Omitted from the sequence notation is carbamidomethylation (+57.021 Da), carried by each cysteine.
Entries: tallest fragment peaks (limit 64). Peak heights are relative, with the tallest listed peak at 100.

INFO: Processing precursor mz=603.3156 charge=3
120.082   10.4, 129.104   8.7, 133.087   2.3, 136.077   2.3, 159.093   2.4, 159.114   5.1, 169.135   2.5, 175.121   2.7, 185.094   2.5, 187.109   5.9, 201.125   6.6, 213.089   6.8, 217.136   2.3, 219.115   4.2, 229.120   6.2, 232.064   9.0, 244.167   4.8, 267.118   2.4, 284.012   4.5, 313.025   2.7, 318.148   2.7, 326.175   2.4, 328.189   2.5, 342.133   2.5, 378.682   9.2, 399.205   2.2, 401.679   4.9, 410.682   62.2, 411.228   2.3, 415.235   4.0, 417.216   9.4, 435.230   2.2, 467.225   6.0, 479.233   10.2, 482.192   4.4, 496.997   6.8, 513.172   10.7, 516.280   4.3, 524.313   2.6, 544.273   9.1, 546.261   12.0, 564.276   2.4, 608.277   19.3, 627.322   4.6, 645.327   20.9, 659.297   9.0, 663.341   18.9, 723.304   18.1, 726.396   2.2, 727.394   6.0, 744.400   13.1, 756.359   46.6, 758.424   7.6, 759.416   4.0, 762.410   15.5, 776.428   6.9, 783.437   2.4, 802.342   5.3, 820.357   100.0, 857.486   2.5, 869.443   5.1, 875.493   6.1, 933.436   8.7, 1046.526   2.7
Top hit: VSFTVEVLLPDEGM(ox)QK (high, 98%)
Mods: oxidation on M14
Formula: C80H130N18O27S
Theoretical neutral mass: 1806.9074 Da
Precursor mass error: +9.7 ppm
Explained intensity: 77%
Bond coverage: 9 of 15
From protein: SEC14-like protein 3 (SEC14L3, Q9UDX4)
Neutral mass: 1806.925 Da
Identified fragments: 479.233 is y4, 608.277 is y5, 723.304 is y6, 820.357 is y7, 410.682 is y7++, 933.436 is y8, 467.225 is y8++, 1046.526 is y9, 187.109 is b2, 435.230 is b4, 663.341 is b6, 762.410 is b7, 875.493 is b8, 129.104 is y1-H2O, 415.235 is y4-CH4SO, 544.273 is y5-CH4SO, 756.359 is y7-CH4SO, 802.342 is y7-H2O, 378.682 is y7-CH4SO++, 401.679 is y7-H2O++, 869.443 is y8-CH4SO, 417.216 is b4-H2O, 645.327 is b6-H2O, 744.400 is b7-H2O, 857.486 is b8-H2O, 159.114 is a2, 185.094 is internal PD-CO, 201.125 is internal TV, 213.089 is internal PD, 229.120 is internal VE, 326.175 is internal LPD, 328.189 is internal VEV, 342.133 is internal PDE, 120.082 is immonium F

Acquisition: Sample species: Homo sapiens. Proteins were cut into peptides with trypsin. How were the ions fragmented? By HCD.